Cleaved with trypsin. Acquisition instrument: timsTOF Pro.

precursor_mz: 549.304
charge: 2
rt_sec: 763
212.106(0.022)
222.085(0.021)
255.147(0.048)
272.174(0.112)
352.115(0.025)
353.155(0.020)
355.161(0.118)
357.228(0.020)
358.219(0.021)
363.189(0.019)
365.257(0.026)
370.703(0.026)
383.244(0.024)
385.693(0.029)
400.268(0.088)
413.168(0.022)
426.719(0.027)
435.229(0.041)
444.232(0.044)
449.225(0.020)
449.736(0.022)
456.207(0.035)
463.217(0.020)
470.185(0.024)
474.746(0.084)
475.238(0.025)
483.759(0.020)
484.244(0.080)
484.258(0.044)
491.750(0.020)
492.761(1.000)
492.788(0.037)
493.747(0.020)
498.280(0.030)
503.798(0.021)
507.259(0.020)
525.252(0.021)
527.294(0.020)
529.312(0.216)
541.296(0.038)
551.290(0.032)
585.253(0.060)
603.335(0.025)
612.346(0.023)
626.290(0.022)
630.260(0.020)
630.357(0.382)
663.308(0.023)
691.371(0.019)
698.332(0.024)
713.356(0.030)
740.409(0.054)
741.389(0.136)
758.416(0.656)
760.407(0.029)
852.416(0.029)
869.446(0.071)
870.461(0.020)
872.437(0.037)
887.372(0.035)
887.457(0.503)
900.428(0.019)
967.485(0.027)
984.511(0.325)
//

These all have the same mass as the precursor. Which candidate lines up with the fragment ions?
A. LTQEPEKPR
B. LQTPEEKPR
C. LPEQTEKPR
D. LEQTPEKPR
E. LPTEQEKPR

C, LPEQTEKPR. Matched b and y ions: 6 for A, 6 for B, 10 for C, 6 for D and 8 for E.

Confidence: 99%
Identified fragments: 255.147 -> y(2)-NH3, 272.174 -> y(2), 355.161 -> int(PEQ), 370.703 -> y(6)-H2O++, 383.244 -> y(3)-NH3, 400.268 -> y(3), 435.229 -> y(7)-H2O++, 444.232 -> y(7)++, 456.207 -> int(PEQT), 483.759 -> y(8)-H2O++, 484.244 -> y(8)-NH3++, 492.761 -> y(8)++, 529.312 -> y(4), 551.290 -> b(5)-H2O, 585.253 -> int(PEQTE), 612.346 -> y(5)-H2O, 630.357 -> y(5), 698.332 -> b(6), 740.409 -> y(6)-H2O, 741.389 -> y(6)-NH3, 758.416 -> y(6), 869.446 -> y(7)-H2O, 887.457 -> y(7), 967.485 -> y(8)-NH3, 984.511 -> y(8)